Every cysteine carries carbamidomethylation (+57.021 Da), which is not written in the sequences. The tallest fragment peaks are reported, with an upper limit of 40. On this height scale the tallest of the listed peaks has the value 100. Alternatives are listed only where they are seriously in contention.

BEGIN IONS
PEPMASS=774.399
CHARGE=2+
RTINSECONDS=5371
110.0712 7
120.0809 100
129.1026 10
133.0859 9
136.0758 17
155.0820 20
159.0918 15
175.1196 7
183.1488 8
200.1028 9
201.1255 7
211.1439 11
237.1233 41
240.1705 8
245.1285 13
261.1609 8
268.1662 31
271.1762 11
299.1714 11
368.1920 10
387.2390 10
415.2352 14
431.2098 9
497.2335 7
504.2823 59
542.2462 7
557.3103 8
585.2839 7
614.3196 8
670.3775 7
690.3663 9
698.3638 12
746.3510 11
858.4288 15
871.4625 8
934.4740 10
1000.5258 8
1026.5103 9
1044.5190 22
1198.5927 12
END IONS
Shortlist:
1) AAGVSVEPFWPGLFA: 99%
Modified residues: none; Calculated mass: 1546.7820 Da; Matched intensity: 76%; Bond coverage: 7 of 14; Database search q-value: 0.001; Protein match: Large ribosomal subunit protein P1 (Rplp1, P47955); Protein's organism: Mus musculus; Cleavage: one end was not made by the enzyme; Stretches of unproven order: A1-G3, S5-E7, P8-F9, P11-G12, F14-A15
Peak labels: 237.1233 = y2; 504.2823 = y5; 690.3663 = y6; 934.4740 = y8; 200.1028 = b3; 299.1714 = b4; 614.3196 = b7; 858.4288 = b9; 1044.5190 = b10; 1198.5927 = b12; 368.1920 = b5-H2O; 1026.5103 = b10-H2O; 271.1762 = a4; 155.0820 = int PG; 245.1285 = int PF; 261.1609 = int LF; 268.1662 = int PGL; 415.2352 = int PGLF; 431.2098 = int PFW; 585.2839 = int PFWPG; 698.3638 = int PFWPGL; 120.0809 = immonium F; 159.0918 = immonium W

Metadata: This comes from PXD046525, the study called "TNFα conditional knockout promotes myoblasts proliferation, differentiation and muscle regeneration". organism=Mus musculus. Sample conditions: material: primary myoblasts; genotype: floxed control (Tnf flox); time: 2 days differentiation; extract: nuclear protein fraction. Peptides were produced with trypsin as the protease. Spectra were recorded on Orbitrap Exploris 480 using HCD fragmentation.